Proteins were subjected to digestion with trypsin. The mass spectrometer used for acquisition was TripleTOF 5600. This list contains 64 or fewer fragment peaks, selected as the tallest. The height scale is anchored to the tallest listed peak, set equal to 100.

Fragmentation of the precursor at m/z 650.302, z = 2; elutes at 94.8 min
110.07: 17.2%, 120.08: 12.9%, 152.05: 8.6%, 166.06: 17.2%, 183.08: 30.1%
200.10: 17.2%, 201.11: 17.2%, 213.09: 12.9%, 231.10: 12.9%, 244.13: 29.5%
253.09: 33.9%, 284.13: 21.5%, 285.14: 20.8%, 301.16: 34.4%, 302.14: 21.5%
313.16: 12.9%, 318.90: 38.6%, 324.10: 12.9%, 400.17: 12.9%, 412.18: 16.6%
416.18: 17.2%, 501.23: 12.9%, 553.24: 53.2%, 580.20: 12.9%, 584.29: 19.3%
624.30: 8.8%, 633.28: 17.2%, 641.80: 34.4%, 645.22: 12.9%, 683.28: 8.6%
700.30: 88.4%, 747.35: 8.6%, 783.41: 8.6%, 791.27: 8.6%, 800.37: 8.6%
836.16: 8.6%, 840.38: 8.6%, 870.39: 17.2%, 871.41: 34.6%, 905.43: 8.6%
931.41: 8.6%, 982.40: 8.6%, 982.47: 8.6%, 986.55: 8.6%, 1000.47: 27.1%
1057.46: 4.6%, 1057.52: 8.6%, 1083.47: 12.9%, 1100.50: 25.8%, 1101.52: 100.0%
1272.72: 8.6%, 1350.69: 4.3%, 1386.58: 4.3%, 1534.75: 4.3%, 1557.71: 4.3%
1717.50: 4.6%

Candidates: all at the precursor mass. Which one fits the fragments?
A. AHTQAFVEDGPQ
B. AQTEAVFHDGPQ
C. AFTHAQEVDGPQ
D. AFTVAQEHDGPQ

B. Matched b and y ions: 3 for A, 8 for B, 3 for C and 4 for D.

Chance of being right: 99%
Fragment ions: y2 at 244.13, y4 at 416.18, y5 at 553.24, y6 at 700.30, y10 at 1100.50, b2 at 200.10, b3 at 301.16, b5 at 501.23, y6-NH3 at 683.28, y10-NH3 at 1083.47, b4-H2O at 412.18, p-NH3²⁺ at 641.80, F immonium at 120.08